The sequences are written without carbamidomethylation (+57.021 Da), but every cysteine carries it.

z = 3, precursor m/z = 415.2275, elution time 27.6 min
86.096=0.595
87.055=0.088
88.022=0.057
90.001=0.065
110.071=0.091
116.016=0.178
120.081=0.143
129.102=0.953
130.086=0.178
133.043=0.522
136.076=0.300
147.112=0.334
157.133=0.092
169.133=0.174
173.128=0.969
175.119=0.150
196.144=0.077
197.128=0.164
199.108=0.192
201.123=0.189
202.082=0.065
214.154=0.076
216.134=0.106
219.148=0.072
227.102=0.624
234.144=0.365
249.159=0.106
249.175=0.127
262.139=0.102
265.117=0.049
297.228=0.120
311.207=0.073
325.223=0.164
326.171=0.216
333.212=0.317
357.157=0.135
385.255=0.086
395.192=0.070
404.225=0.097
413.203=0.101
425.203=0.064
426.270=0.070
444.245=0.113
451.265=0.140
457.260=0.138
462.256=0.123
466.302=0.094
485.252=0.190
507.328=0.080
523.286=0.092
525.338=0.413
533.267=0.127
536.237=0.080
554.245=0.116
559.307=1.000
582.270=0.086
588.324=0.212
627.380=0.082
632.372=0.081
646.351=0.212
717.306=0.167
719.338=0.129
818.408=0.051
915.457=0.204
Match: SLKPVCPEVSK
Confidence: confident
Also possible: n/a
Molecular formula: C54H94N14O17S
Calculated monoisotopic mass: 1242.6642 Da
Matched intensity: 69%
Bond coverage: 9 of 10
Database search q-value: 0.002
Peak annotations: 147.112 [y1] | 234.144 [y2] | 333.212 [y3] | 462.256 [y4] | 559.307 [y5] | 719.338 [y6] | 818.408 [y7] | 915.457 [y8] | 201.123 [b2] | 426.270 [b4] | 525.338 [b5] | 129.102 [y1-H2O] | 130.086 [y1-NH3] | 216.134 [y2-H2O] | 444.245 [y4-H2O] | 311.207 [b3-H2O] | 507.328 [b5-H2O] | 173.128 [a2] | 169.133 [internal PV-CO] | 197.128 [internal PV] | 199.108 [internal PE-CO] | 227.102 [internal PE] | 325.223 [internal KPV] | 326.171 [internal PEV] | 357.157 [internal PVC] | 413.203 [internal PEVS] | 485.252 [internal KPVC] | 86.096 [L/I immonium] | 133.043 [C(cam) immonium]

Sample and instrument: Origin (species): Schistosoma mansoni. Sample details: material: esophageal fragment of adult worm; time: adult, 45 days after mouse infection. Proteolysis: trypsin. Spectrometer: Q Exactive HF.